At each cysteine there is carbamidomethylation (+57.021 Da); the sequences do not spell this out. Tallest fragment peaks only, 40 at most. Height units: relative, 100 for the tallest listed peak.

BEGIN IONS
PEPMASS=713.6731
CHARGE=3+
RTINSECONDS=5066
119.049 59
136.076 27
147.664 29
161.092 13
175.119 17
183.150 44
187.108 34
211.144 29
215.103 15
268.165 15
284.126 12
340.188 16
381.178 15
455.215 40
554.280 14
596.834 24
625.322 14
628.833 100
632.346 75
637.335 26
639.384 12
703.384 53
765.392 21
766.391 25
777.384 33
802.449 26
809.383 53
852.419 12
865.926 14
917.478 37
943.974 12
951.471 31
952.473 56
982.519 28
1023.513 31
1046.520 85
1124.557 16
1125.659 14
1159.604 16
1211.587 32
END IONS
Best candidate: TSGYLPGPHDVYVSM(ox)NMVR 50%; else TSGYLPGPHDVYVSMNM(ox)VR 35%
The fragments leave the site open.
Protein: Transcription termination factor Rho (rho, P9WHF3)
Ions assigned (best match): 136.076 (Imm-Y), 161.092 (a2), 175.119 (y1), 777.384 (y14-CH4SO++), 809.383 (y14++), 852.419 (y7), 865.926 (y15++), 951.471 (y8-CH4SO), 1124.557 (b11)
Likely interfering peptide: GLPIEDVAPAGM(ox)LK, charge 2, m/z 713.88; its peaks: 268.165 (b3), 625.322 (b6), 632.346 (y6), 703.384 (y7), 802.449 (y8), 917.478 (y9), 1046.520 (y10), 1159.604 (y11)

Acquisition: Sample from Mycobacterium tuberculosis H37Rv. Proteolytic enzyme: trypsin. Measurements were performed with Orbitrap Eclipse as the instrument.